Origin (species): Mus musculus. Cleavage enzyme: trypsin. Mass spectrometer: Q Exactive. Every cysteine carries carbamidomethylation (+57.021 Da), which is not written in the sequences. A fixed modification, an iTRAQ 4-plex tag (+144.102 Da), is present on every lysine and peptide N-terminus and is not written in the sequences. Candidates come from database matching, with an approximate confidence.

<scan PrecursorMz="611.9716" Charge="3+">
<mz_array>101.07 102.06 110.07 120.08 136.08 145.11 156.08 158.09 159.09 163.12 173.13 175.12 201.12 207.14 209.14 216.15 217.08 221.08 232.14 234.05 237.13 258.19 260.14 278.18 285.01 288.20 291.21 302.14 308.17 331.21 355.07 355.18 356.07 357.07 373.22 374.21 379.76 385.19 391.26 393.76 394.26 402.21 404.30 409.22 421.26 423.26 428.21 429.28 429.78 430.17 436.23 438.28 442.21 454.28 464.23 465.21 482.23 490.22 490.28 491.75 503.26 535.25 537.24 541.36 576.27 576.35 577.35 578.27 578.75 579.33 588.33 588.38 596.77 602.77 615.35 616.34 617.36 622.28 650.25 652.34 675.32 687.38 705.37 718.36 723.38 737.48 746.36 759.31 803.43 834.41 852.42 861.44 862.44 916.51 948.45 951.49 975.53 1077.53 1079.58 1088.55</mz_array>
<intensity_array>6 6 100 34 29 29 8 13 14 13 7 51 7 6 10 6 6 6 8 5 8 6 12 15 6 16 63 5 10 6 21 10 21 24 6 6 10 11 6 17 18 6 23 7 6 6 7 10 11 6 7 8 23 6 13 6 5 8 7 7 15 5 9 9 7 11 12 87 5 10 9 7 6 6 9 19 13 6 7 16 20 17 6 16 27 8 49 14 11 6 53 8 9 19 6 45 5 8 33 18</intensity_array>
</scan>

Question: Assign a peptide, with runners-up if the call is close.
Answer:
#1 DGFNPAHVEAGLYGSR (0.99)

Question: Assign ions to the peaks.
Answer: [(175.12, "y1"), (482.23, "y4"), (652.34, "y6"), (723.38, "y7"), (852.42, "y8"), (951.49, "y9"), (1088.55, "y10"), (260.14, "b1"), (464.23, "b3"), (578.27, "b4"), (675.32, "b5"), (746.36, "b6"), (442.21, "b7^2"), (491.75, "b8^2"), (158.09, "y1-17"), (302.14, "y3-17"), (465.21, "y4-17"), (705.37, "y7-18"), (834.41, "y8-18"), (232.14, "a1"), (436.23, "a3"), (718.36, "a6"), (209.14, "int HV-28"), (237.13, "int HV"), (308.17, "int AHV"), (102.06, "imm. E"), (110.07, "imm. H"), (120.08, "imm. F"), (136.08, "imm. Y"), (145.11, "tag ion")]

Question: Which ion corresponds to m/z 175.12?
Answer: Identity of m/z 175.12: y1 - the last residue (R), charge 1+.

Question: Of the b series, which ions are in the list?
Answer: b1, b3, b4, b5, b6, b7 and b8.

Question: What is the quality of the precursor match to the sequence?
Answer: Calculated m/z: 611.9715; error: +0.1 ppm.